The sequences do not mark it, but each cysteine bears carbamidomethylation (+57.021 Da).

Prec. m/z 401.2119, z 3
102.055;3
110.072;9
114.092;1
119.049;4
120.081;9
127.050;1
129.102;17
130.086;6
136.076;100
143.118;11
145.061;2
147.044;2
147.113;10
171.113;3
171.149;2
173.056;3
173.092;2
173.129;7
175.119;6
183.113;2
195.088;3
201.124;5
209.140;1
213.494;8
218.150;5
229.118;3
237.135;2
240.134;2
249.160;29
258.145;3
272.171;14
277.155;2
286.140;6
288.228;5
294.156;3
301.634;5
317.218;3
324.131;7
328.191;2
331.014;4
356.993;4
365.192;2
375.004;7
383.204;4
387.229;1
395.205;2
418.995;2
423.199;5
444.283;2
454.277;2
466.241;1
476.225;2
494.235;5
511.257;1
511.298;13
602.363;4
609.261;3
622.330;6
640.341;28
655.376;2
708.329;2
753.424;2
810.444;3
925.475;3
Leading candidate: YLDGIEGHVAK 99%
Formula: C54H84N14O17
Monoisotopic mass: 1200.6139 Da
Explained intensity: 72%
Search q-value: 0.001
Taxon: Xenopus laevis
Precursor neutral mass: 1200.614 Da
Peptide ends: one end was not made by the enzyme
Assignments:
147.113	y1 +K
218.150	y2 +A
317.218	y3 +V
454.277	y4 +H
511.298	y5 +G
640.341	y6 +E
753.424	y7 +I
810.444	y8 +G
925.475	y9 +D
277.155	b2 +YL
129.102	y1-H2O
130.086	y1-NH3
201.124	y2-NH3
622.330	y6-H2O
249.160	a2
395.205	prec-H2O+++
143.118	internal-GI-CO
145.061	internal-DG-CO
171.113	internal-GI
173.056	internal-DG
195.088	internal-GH
209.140	internal-HV-CO
229.118	internal-LD
237.135	internal-HV
286.140	internal-LDG
294.156	internal-GHV
324.131	internal-EGH
365.192	internal-GHVA
423.199	internal-EGHV
102.055	immonium E
110.072	immonium H
136.076	immonium Y

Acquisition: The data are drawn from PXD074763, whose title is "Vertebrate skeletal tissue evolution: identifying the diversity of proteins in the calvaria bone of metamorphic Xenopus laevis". The analysed material came from Xenopus laevis. Stage NF60 calvaria cleaned with collagenase/trypsin and dried, chondroitinase-treated, then extracted sequentially with 4 M guanidine (E1) and 0.5 M EDTA (E2). SP3 cleanup and trypsin digestion, reversed-phase nanoLC on UltiMate 3000 with Q Exactive HF-X, HCD. Conditions of this sample: material: calvaria bone (frontoparietal); time: stage NF60 (metamorphic tadpole). Peptides were generated by digestion with trypsin. The mass spectrometer was Q Exactive HF-X. Note that fragments of known charge are reported as if singly charged.